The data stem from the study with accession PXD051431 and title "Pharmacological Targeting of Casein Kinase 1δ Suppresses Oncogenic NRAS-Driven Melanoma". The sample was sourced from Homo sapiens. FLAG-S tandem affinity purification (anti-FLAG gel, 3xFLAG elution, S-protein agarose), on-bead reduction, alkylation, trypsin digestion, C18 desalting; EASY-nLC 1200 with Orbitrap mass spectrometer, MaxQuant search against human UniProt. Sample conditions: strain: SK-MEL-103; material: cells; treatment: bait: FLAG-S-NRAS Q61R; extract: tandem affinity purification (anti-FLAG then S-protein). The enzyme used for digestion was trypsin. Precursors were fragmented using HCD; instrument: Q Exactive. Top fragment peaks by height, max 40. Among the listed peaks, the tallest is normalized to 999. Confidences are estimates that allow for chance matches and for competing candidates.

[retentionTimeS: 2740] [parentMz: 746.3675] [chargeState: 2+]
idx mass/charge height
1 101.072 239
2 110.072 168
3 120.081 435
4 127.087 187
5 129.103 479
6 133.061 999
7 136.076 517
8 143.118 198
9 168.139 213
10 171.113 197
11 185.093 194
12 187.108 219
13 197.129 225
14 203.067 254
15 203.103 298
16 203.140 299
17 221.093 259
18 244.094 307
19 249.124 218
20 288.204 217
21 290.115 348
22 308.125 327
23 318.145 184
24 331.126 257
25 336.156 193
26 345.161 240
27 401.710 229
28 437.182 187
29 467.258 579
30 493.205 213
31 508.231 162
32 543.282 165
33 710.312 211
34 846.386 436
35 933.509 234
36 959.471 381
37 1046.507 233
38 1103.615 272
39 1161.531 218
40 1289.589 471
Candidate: KLEGDSTDLSDQIA
Confidence: good
Close rivals: none found
Mods: none | Formula: C61H102N16O27 | Precursor mass error: +7.0 ppm | Cleavages seen: 6 of 13 | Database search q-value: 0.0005 | Protein: Myosin-9 (MYH9, P35579) | Protein positions: 1052-1065 | Taxon: Homo sapiens | Measured neutral mass: 1490.720 Da | Peptide ends: one end was not made by the enzyme | Order not shown by the fragments: K1-D5, S6-D8, I13-A14
Peaks accounted for:
  203.140 y2
  543.282 b5
  846.386 b8
  959.471 b9
  1046.507 b10
  1161.531 b11
  1289.589 b12
  101.072 imm Q